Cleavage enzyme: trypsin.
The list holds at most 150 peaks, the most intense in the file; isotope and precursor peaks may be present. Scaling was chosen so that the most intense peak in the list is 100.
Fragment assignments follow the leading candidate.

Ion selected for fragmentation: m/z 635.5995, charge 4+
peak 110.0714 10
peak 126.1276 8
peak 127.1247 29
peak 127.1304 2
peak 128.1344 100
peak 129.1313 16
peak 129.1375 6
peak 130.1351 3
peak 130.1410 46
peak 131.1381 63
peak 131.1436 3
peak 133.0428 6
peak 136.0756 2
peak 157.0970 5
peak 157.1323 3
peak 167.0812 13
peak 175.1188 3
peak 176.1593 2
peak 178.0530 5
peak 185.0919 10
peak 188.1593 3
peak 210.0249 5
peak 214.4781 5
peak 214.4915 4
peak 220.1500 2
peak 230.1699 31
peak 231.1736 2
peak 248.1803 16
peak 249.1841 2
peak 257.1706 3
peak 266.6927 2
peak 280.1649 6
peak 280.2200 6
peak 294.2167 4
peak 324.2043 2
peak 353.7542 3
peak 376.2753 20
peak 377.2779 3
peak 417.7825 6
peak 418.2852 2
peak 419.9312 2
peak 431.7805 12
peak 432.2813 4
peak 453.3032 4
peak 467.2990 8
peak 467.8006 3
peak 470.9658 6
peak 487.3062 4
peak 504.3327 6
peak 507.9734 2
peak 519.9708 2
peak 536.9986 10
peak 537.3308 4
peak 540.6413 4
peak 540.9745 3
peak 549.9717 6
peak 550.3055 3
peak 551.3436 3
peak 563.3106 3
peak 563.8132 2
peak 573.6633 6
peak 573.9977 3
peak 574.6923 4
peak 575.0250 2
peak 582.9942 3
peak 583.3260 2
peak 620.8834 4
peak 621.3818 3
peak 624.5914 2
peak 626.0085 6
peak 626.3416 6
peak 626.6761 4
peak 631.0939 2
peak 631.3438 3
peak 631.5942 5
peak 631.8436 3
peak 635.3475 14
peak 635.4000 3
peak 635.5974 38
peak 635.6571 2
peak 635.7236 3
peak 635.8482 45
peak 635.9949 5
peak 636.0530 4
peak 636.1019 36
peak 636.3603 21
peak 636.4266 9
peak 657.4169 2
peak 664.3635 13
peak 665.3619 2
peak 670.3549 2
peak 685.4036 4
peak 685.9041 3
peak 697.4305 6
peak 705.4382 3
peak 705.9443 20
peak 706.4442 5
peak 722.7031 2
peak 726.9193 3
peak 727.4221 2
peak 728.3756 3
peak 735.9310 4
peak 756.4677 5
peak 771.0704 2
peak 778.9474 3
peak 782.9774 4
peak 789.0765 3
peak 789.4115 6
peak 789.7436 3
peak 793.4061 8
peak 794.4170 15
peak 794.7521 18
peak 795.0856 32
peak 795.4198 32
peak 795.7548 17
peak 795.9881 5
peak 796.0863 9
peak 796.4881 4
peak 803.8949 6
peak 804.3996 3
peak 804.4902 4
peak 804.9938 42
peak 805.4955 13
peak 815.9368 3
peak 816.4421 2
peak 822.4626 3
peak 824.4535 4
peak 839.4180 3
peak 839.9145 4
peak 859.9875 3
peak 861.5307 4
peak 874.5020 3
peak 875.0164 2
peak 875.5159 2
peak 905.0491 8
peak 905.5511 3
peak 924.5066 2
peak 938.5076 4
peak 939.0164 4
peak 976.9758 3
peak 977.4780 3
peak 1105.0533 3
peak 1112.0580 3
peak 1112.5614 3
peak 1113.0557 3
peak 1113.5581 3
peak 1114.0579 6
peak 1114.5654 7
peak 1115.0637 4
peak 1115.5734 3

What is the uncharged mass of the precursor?
With 1.00728 as the proton mass, (m/z − 1.00728) × 4 = 2538.369 Da.

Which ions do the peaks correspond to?
376.2753 y(1), 504.3327 y(2), 664.3635 y(3), 793.4061 y(4), 803.8949 y(11) 2+, 839.4180 y(12) 2+, 976.9758 y(14) 2+, 294.2167 b(1) 2+, 431.7805 b(3) 2+, 467.2990 b(4) 2+, 551.3436 b(6) 2+, 419.9312 b(7) 3+, 824.4535 b(10) 2+, 549.9717 b(10) 3+, 582.9942 b(11) 3+, 938.5076 b(12) 2+, 626.0085 b(12) 3+, 487.3062 y(2)-NH3, 620.8834 b(7)-NH3 2+, 685.4036 b(8)-NH3 2+, 735.9310 b(9)-NH3 2+, 815.9368 b(10)-NH3 2+, 631.0939 prec-H2O 4+, 631.3438 prec-NH3 4+, 635.5974 prec 4+, 133.0428 imm(C(cam)), 230.1699 cleaved tag, 126.1276 reporter, 127.1247 reporter, 127.1304 reporter, 128.1344 reporter, 129.1313 reporter, 129.1375 reporter, 130.1351 reporter, 130.1410 reporter, 131.1381 reporter, 131.1436 reporter, 231.1736 cleaved tag isotope, 377.2779 y(1) isotope, 432.2813 b(3) 2+ isotope, 467.8006 b(4) 2+ isotope, 550.3055 b(10) 3+ isotope, 583.3260 b(11) 3+ isotope, 621.3818 b(7)-NH3 2+ isotope, 626.3416 b(12) 3+ isotope, 626.6761 b(12) 3+ 2nd isotope, 631.5942 prec-NH3 4+ isotope, 631.8436 prec-NH3 4+ 2nd isotope, 635.8482 prec 4+ isotope, 636.1019 prec 4+ 2nd isotope, 665.3619 y(3) isotope, 685.9041 b(8)-NH3 2+ isotope, 804.3996 y(11) 2+ isotope, 816.4421 b(10)-NH3 2+ isotope, 839.9145 y(12) 2+ isotope, 939.0164 b(12) 2+ isotope, 977.4780 y(14) 2+ isotope

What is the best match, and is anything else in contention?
{"[TMT6plex]-K[TMT6plex]FQAPARETC[Carbamidomethyl]VEC[Carbamidomethyl]QK[TMT6plex]": "near certain, 99%"}

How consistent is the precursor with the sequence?
The calculated m/z comes out at 635.5987, for an error of +1.3 ppm.